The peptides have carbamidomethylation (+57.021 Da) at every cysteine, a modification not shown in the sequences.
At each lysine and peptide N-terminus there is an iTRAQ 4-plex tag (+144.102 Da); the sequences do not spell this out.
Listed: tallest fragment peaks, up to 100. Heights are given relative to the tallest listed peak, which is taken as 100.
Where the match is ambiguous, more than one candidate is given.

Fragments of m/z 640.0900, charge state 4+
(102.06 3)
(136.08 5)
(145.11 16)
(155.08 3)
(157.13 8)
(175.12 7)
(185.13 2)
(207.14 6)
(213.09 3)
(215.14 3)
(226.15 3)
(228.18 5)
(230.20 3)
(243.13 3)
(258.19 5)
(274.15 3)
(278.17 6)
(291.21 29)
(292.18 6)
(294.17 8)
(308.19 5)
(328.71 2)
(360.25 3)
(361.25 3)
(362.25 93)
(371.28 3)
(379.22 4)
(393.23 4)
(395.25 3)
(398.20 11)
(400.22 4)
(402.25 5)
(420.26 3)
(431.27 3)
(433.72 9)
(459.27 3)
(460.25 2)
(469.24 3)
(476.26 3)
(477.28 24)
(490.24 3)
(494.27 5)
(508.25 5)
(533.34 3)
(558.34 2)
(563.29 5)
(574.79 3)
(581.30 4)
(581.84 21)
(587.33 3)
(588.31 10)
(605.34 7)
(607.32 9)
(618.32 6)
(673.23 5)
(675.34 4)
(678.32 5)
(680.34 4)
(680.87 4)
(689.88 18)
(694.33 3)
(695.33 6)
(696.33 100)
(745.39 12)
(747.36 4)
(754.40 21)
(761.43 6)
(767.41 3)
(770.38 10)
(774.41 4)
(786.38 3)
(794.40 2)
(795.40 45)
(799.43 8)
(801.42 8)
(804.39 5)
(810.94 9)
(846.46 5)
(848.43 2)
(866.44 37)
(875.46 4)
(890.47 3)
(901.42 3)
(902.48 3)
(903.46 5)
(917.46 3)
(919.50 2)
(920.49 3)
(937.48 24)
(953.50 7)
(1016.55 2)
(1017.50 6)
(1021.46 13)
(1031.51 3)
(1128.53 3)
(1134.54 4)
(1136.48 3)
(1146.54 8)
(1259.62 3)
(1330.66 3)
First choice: FTTSDVAAIETDKEGVQN[+0.9840]AK
Probability correct: 0.99
Chemical formula: C102[13C]9H181N26[15N]3O39
Mass error: +1.0 ppm
Matched intensity: 65%
Cleavages seen: 16 of 19
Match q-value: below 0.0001
Source protein: Hexokinase-1 (Hk1, P17710)
Position in protein: 390-409
Protein's organism: Mus musculus
Order not fixed by the main ion series: S4-D5, T11-D12, G15-V16
Peak assignments:
696.33  b5
362.25  y2
795.40  b6
866.44  b7
291.21  y1
477.28  y3
937.48  b8
581.84  y8^2
754.40  y11^2
689.88  y10^2
145.11  tag ion
745.39  y11-H2O^2
810.94  y12^2
157.13  internal AI-CO
605.34  y4
618.32  internal ETDK
292.18  b1
761.43  y6
678.32  b5-H2O
846.46  y13^2
402.25  internal KE
563.29  b4-H2O
494.27  b3
680.87  y10-H2O^2
393.23  b2
767.41  a6
587.33  y4-H2O
243.13  internal IE
890.47  y7
102.06  Imm-E
476.26  b3-H2O
215.14  internal IE-CO
459.27  y3-H2O
460.25  y10^3
558.34  internal KEGV
185.13  internal AI
848.43  b7-H2O

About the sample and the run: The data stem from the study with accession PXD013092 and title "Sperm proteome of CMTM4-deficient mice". The biological material was derived from Mus musculus. Conditions of this sample: material: sperm; itraq mix: Cmtm4 knockout and wild type. Protease for the digest: trypsin. The measurements were made on Q Exactive.